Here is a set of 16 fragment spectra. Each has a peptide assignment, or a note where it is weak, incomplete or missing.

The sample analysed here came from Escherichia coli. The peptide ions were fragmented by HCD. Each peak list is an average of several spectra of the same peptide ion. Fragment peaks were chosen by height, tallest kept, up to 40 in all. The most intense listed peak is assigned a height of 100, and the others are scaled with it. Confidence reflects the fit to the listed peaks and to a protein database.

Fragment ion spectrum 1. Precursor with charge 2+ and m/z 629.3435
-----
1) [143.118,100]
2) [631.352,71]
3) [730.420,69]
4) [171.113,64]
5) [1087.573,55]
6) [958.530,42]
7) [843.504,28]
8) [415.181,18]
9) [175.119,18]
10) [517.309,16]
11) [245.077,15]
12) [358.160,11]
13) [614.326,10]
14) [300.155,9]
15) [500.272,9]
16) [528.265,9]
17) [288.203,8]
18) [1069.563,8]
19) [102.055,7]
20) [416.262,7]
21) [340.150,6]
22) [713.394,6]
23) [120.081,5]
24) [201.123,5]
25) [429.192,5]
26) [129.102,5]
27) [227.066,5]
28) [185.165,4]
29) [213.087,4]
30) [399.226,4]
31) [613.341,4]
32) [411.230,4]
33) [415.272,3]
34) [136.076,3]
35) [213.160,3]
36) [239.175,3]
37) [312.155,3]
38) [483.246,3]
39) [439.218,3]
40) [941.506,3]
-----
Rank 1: AVEDLVNTQIR [very strong, 99%]
Modifications: none | Order not fixed by the main ion series: A1-V2
Ion assignments: {"143.118": "a_2", "631.352": "y_5", "730.420": "y_6", "171.113": "b_2", "1087.573": "y_9", "958.530": "y_8", "843.504": "y_7", "415.181": "b_4", "175.119": "y_1", "517.309": "y_4", "245.077": "int. ED", "358.160": "int. EDL", "614.326": "y_5-NH3", "300.155": "b_3", "500.272": "a_5", "528.265": "b_5", "288.203": "y_2", "1069.563": "y_9-H2O", "102.055": "E immonium", "416.262": "y_3", "340.150": "int. EDL-H2O", "713.394": "y_6-NH3", "227.066": "int. ED-H2O", "185.165": "int. LV-CO", "613.341": "y_5-H2O", "213.160": "int. LV", "941.506": "y_8-NH3"}

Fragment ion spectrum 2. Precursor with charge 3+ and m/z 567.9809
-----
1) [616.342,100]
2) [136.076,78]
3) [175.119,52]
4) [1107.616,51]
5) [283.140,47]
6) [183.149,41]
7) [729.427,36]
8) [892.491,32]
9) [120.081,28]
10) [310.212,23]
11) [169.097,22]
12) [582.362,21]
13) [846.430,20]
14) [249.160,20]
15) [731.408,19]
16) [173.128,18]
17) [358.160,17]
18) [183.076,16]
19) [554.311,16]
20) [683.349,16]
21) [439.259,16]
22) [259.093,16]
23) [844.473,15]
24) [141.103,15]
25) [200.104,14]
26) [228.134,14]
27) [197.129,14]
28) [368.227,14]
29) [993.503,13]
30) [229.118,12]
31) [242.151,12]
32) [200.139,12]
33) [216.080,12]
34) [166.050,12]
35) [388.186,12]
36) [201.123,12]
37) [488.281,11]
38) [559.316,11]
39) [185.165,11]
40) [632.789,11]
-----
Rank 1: AQPANLPLTIHELER [strong, 90%]
Modifications: none | Order not fixed by the main ion series: A1-Q2, P3-L6, P7-I10, H11-E14
Ion assignments: {"175.119": "y_1", "1107.616": "y_9", "183.076": "b_2-NH3", "554.311": "y_9^2+", "683.349": "y_5", "200.104": "b_2"}

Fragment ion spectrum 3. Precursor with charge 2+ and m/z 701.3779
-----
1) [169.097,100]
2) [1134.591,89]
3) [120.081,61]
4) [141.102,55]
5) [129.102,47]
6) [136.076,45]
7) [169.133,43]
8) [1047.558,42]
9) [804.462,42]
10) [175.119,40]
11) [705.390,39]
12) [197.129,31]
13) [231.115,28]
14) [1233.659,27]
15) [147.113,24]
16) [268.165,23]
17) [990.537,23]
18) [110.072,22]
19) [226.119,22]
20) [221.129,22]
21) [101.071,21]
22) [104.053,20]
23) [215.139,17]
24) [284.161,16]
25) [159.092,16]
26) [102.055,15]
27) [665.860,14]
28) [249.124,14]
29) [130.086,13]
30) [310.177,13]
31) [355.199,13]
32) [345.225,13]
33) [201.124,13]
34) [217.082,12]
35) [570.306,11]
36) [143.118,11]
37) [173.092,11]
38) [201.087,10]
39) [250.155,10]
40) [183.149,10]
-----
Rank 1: APVSGWVTNLTTR [very strong, 99%]
Modifications: none | Order not fixed by the main ion series: T8-T12
Ion assignments: {"169.097": "b_2", "1134.591": "y_10", "141.102": "a_2", "169.133": "int. PV-CO", "1047.558": "y_9", "804.462": "y_7", "175.119": "y_1", "705.390": "y_6", "197.129": "int. PV", "1233.659": "y_11", "268.165": "b_3", "990.537": "y_8", "215.139": "int. LT", "284.161": "int. PVS", "159.092": "W immonium", "665.860": "y_12^2+", "355.199": "b_4", "201.124": "int. VT", "250.155": "b_3-H2O"}

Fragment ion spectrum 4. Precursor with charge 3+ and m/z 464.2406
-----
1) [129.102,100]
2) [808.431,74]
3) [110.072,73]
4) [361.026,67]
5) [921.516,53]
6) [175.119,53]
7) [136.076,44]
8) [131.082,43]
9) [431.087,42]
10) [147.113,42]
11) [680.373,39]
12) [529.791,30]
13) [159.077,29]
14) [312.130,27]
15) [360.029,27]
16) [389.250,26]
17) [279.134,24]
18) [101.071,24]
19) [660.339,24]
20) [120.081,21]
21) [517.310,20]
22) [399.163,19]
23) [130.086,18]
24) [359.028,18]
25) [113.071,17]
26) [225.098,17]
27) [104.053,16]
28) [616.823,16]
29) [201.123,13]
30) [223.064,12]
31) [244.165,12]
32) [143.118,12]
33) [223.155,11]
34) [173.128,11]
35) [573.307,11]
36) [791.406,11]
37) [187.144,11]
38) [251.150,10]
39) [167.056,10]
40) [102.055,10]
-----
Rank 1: ASSSHIQYQTLR [very strong, 99%]
Modifications: none | Order not fixed by the main ion series: T10-L11
Ion assignments: {"808.431": "y_6", "110.072": "H immonium", "921.516": "y_7", "175.119": "y_1", "136.076": "Y immonium", "131.082": "a_2", "680.373": "y_5", "529.791": "y_8^2+", "159.077": "b_2", "312.130": "int. SSH", "389.250": "y_3", "101.071": "Q immonium", "660.339": "y_11^2+", "517.310": "y_4", "399.163": "int. SSSH", "225.098": "int. SH", "616.823": "y_10^2+", "223.155": "int. HI-CO", "573.307": "y_9^2+", "791.406": "y_6-NH3", "251.150": "int. HI"}

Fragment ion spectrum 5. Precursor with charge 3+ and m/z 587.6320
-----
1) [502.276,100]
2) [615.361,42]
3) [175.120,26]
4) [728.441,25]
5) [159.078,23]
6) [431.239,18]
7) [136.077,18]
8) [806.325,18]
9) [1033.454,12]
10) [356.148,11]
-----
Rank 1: APEESEYLNLIANAAR [strong, 90%]
Modifications: none | Order not fixed by the main ion series: A1-Y7, L8-N9, N13-A15
Ion assignments: {"502.276": "y_5", "615.361": "y_6", "175.120": "y_1", "728.441": "y_7", "431.239": "y_4", "136.077": "Y immonium", "806.325": "b_7", "1033.454": "b_9", "356.148": "int. PEE"}

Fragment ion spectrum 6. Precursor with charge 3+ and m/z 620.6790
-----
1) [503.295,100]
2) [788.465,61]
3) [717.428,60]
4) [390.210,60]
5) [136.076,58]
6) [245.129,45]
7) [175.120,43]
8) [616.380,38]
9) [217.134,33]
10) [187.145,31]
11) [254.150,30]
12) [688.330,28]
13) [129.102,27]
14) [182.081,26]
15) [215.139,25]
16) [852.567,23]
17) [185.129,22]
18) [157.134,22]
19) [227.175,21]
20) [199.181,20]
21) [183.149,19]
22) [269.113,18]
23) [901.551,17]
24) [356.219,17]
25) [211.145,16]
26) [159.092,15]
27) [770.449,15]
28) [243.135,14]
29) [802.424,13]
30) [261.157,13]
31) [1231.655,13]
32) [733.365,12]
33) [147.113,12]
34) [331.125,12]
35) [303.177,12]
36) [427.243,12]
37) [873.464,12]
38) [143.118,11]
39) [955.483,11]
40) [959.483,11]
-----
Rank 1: ASLPFISNELATLISQR [very strong, 99%]
Modifications: none | Order not fixed by the main ion series: A1-E9
Ion assignments: {"503.295": "y_4", "788.465": "y_7", "717.428": "y_6", "390.210": "y_3", "245.129": "int. PF", "175.120": "y_1", "616.380": "y_5", "217.134": "int. PF-CO", "187.145": "int. TL-CO", "254.150": "b_3-H2O", "688.330": "int. PFISNE", "215.139": "int. TL", "185.129": "int. LA", "157.134": "int. LA-CO", "227.175": "int. LI", "199.181": "int. LI-CO", "183.149": "int. LP-CO", "901.551": "y_8", "211.145": "int. LP", "770.449": "y_7-H2O", "243.135": "int. EL", "261.157": "int. FI", "331.125": "int. SNE", "303.177": "y_2", "959.483": "b_9"}

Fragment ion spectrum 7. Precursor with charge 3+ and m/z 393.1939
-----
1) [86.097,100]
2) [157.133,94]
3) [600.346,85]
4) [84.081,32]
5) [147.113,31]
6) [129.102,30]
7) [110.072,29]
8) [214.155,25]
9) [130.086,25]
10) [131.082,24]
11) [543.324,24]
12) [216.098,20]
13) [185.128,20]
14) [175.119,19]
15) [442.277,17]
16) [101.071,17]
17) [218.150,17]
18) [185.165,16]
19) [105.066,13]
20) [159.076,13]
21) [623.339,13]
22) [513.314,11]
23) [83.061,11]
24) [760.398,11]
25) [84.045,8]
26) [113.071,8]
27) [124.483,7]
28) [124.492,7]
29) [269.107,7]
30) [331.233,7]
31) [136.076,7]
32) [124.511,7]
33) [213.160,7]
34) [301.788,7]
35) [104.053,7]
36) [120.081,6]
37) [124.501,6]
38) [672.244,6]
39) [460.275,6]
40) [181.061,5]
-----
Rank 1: ASQMHYELAK [very strong, 99%]
Modifications: none | Order not fixed by the main ion series: A1-S2, Q3-M4
Ion assignments: {"86.097": "L/I immonium", "84.081": "K-NH3 immonium", "147.113": "y_1", "129.102": "y_1-H2O", "110.072": "H immonium", "130.086": "y_1-NH3", "131.082": "a_2", "101.071": "Q immonium", "218.150": "y_2", "159.076": "b_2", "623.339": "y_5", "760.398": "y_6", "84.045": "E-H2O immonium", "331.233": "y_3", "136.076": "Y immonium", "104.053": "M immonium", "460.275": "y_4"}

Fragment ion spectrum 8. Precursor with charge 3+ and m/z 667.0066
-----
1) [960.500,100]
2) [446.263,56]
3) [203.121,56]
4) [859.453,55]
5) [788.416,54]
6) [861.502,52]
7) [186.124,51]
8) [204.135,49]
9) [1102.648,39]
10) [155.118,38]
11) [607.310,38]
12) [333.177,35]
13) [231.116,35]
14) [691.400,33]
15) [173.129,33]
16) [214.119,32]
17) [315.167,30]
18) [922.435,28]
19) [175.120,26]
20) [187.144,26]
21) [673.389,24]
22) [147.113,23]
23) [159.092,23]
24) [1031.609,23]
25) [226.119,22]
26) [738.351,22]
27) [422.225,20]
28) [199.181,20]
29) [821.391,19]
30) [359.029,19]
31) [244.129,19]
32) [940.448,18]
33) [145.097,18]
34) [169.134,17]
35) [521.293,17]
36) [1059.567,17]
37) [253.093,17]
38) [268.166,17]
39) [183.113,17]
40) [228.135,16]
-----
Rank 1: DKSLYMTTVTADNILEGK [very strong, 99%]
Modifications: none | Order not fixed by the main ion series: D1-K2, S3-Y5, N13-I14
Ion assignments: {"960.500": "y_9", "446.263": "y_4", "859.453": "y_8", "788.416": "y_7", "186.124": "y_2-H2O", "204.135": "y_2", "607.310": "b_5", "333.177": "y_3", "315.167": "y_3-H2O", "922.435": "b_8-H2O", "673.389": "y_6", "147.113": "y_1", "226.119": "b_2-H2O", "738.351": "b_6", "821.391": "b_7-H2O", "244.129": "b_2", "940.448": "b_8", "1059.567": "y_10", "228.135": "int. NI"}

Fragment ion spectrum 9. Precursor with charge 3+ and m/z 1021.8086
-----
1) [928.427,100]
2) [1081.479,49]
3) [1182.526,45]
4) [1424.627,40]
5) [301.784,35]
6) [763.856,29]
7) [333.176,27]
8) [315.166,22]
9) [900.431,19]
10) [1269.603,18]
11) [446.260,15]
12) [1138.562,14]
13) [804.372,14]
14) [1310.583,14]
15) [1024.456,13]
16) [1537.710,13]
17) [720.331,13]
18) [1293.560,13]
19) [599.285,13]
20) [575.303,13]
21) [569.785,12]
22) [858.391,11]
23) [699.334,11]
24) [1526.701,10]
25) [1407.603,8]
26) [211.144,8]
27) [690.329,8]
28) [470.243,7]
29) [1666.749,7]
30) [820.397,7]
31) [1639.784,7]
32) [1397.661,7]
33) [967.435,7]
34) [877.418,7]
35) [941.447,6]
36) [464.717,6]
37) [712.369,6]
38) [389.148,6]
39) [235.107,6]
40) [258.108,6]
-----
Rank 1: AYVDRDHAPLMQEINQTGGYNDEIEGK [very strong, 99%]
Modifications: none | Order not fixed by the main ion series: A1-Y2, V3-D6, H7-A8, P9-L10, E25-K27
Ion assignments: {"928.427": "b_8", "1081.479": "y_10", "1182.526": "y_11", "1424.627": "y_13", "763.856": "b_13^2+", "333.176": "y_3", "315.166": "y_3-H2O", "900.431": "a_8", "1269.603": "b_11", "446.260": "y_4", "1138.562": "b_10", "804.372": "y_7", "1310.583": "y_12", "1024.456": "y_9", "1537.710": "y_14", "720.331": "b_6", "1293.560": "y_12-NH3", "599.285": "int. PLMQE", "575.303": "y_5", "569.785": "b_10^2+", "699.334": "b_12^2+", "1526.701": "b_13", "1407.603": "y_13-NH3", "211.144": "int. PL", "690.329": "y_6", "470.243": "int. PLMQ", "1666.749": "y_15", "820.397": "b_14^2+", "1639.784": "b_14", "1397.661": "b_12", "967.435": "y_8", "877.418": "b_15^2+", "941.447": "b_16^2+", "464.717": "b_8^2+", "712.369": "int. PLMQEI", "389.148": "int. MQE", "235.107": "b_2", "258.108": "int. QE"}

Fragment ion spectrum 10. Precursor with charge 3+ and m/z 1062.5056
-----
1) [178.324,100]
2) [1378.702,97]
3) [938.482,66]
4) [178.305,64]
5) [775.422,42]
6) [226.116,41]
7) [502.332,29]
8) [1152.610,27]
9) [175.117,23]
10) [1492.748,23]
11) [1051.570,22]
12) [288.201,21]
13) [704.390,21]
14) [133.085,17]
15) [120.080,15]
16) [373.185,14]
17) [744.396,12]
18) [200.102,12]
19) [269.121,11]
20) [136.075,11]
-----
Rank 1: AQSYSNEELNNAPQFNPETLYASDTLIR [strong, 90%]
Modifications: none | Order not fixed by the main ion series: A1-Q2, S3-F15, P17-E18, S23-D24, T25-L26
Ion assignments: {"1378.702": "y_12", "938.482": "y_8", "775.422": "y_7", "226.116": "int. PQ", "502.332": "y_4", "1152.610": "y_10", "175.117": "y_1", "1492.748": "y_13", "1051.570": "y_9", "288.201": "y_2", "704.390": "y_6", "120.080": "F immonium", "373.185": "int. PQF", "200.102": "b_2", "269.121": "b_3-H2O", "136.075": "Y immonium"}

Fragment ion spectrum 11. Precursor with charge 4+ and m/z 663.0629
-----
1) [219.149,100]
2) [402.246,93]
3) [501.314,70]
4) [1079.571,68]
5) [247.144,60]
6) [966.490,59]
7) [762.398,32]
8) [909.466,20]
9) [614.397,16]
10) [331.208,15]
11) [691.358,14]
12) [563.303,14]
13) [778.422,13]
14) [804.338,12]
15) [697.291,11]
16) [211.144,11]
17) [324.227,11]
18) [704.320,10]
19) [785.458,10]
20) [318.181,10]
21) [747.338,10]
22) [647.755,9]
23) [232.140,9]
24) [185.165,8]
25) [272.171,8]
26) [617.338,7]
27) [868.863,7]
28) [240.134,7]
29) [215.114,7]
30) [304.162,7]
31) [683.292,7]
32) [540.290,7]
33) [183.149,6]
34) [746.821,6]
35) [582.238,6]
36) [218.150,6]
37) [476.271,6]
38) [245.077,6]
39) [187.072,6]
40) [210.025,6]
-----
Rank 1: DAWDAMAHHQMVVDEQGNLVAVGR [very strong, 99%]
Modifications: none | Order not fixed by the main ion series: D1-A2, W3-Q10, G17-N18, G23-R24
Ion assignments: {"402.246": "y_4", "501.314": "y_5", "614.397": "y_6", "331.208": "y_3", "804.338": "b_14^2+", "697.291": "b_12^2+", "785.458": "y_8", "647.755": "b_11^2+", "232.140": "y_2", "868.863": "b_15^2+", "215.114": "y_2-NH3", "746.821": "b_13^2+", "582.238": "b_10^2+", "187.072": "b_2"}

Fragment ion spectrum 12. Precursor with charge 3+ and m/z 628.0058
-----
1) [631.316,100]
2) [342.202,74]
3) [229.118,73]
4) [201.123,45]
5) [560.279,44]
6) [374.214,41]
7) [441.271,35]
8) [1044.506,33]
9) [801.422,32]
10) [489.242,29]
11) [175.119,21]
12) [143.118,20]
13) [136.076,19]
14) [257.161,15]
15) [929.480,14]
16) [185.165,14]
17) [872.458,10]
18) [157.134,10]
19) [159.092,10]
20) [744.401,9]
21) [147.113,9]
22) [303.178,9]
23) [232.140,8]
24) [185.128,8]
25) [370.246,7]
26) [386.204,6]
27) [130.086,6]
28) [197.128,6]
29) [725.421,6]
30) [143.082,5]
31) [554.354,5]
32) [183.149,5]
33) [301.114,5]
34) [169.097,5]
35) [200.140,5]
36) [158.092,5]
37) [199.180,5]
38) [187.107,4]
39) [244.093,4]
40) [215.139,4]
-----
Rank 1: DLIVIGGGIN(+0.98)GAGIAADAAGR [very strong, 99%]
Modifications: deamidation on N10 | Order not fixed by the main ion series: D1-L2
Ion assignments: {"631.316": "y_7", "342.202": "b_3", "229.118": "b_2", "201.123": "a_2", "560.279": "y_6", "374.214": "y_4", "441.271": "b_4", "1044.506": "y_12", "801.422": "y_9", "489.242": "y_5", "175.119": "y_1", "929.480": "y_11", "872.458": "y_10", "157.134": "int. IA-CO", "744.401": "y_8", "303.178": "y_3", "232.140": "y_2", "185.128": "int. IA", "725.421": "b_8", "143.082": "int. AA", "554.354": "b_5", "301.114": "int. N(+0.98)GAG", "158.092": "y_1-NH3", "244.093": "int. N(+0.98)GA"}

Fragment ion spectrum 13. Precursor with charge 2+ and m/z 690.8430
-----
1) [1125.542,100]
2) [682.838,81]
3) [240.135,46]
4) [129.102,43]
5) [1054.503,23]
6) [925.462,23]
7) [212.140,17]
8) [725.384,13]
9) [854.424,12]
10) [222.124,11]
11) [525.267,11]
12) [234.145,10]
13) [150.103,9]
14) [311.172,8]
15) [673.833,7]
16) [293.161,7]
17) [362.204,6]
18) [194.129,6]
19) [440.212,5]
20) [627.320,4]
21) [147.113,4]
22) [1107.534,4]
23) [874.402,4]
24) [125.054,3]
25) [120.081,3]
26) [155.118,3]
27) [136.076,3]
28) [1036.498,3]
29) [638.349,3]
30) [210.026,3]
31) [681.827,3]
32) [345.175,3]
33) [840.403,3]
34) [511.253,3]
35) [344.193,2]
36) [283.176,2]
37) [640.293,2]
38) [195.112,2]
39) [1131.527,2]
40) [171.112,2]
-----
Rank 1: DKIM(+15.99)ATTIDNSR [weak, 55%]; else DSTAELYHFIGK [very weak, 10%]
Ion assignments, taking the likeliest candidate: {"681.827": "p-H2O^2+"}

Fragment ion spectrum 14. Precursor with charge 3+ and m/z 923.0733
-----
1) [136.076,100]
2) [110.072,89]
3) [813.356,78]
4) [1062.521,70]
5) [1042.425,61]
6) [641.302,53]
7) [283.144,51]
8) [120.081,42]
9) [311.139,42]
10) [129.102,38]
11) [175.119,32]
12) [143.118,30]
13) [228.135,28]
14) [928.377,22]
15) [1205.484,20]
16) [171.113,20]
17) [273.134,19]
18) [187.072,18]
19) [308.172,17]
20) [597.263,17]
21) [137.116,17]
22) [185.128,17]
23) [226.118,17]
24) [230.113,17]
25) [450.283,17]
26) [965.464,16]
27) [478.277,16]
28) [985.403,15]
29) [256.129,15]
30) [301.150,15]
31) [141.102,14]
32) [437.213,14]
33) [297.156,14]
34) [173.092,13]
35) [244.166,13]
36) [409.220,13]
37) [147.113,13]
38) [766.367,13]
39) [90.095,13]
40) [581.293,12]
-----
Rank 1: AVGLHYFSKGN(+0.98)GENSYGGN(+0.98)GDMTYAR [moderate, 75%]; else AVGLHYFSKGNGEN(+0.98)SYGGN(+0.98)GDMTYAR [very weak, 15%]
Too few site-determining ions to place the modification firmly.
Ion assignments, taking the likeliest candidate: {"136.076": "Y immonium", "110.072": "H immonium", "813.356": "y_7", "1042.425": "y_10", "641.302": "y_5", "283.144": "int. YF-CO", "120.081": "F immonium", "311.139": "int. YF", "175.119": "y_1", "143.118": "a_2", "228.135": "b_3", "928.377": "y_8", "1205.484": "y_11", "171.113": "b_2", "187.072": "int. GE", "308.172": "int. GLH", "450.283": "a_5", "478.277": "b_5", "985.403": "y_9", "301.150": "int. KGN(+0.98)", "409.220": "y_3"}

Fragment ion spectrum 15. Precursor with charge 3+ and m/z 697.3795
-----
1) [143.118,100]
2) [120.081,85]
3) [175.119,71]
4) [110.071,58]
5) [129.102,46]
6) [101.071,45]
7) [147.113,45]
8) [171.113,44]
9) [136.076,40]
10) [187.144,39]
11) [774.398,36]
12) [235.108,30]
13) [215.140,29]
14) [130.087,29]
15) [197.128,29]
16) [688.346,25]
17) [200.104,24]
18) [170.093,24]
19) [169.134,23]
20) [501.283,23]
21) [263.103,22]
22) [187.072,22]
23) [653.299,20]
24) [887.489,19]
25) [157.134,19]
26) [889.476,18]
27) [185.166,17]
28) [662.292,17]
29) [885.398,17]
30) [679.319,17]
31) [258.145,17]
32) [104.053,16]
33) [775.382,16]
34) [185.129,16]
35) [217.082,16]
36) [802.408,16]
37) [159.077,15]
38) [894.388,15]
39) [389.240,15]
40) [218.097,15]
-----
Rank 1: AVQQDVHAILQLGEAQIEK [strong, 90%]
Modifications: none | Order not fixed by the main ion series: A1-V2, Q3-Q11, G13-Q16, I17-E18
Ion assignments: {"143.118": "a_2", "110.071": "H immonium", "129.102": "y_1-H2O", "101.071": "Q immonium", "147.113": "y_1", "171.113": "b_2", "774.398": "y_7", "130.087": "y_1-NH3", "887.489": "y_8", "258.145": "y_2-H2O", "389.240": "y_3"}

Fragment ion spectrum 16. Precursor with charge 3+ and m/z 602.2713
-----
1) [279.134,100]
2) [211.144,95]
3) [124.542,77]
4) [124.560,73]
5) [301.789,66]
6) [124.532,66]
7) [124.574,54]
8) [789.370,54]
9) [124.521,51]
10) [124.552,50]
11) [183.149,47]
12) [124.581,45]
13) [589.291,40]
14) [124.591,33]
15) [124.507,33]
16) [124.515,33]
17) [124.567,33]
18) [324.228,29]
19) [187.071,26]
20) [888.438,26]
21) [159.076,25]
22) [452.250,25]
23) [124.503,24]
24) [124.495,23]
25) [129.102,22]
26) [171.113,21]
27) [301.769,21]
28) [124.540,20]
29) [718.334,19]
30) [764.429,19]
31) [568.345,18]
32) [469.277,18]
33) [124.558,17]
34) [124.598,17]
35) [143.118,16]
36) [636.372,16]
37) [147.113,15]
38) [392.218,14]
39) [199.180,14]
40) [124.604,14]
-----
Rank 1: DALDAGDC(+57.02)VVAEWRPM [strong, 90%]
Modifications: carbamidomethylation on C8 | Order not fixed by the main ion series: D1-A2, L3-V9, W13-M16
Ion assignments: {"789.370": "y_6", "589.291": "y_4", "187.071": "b_2", "888.438": "y_7", "159.076": "a_2", "718.334": "y_5"}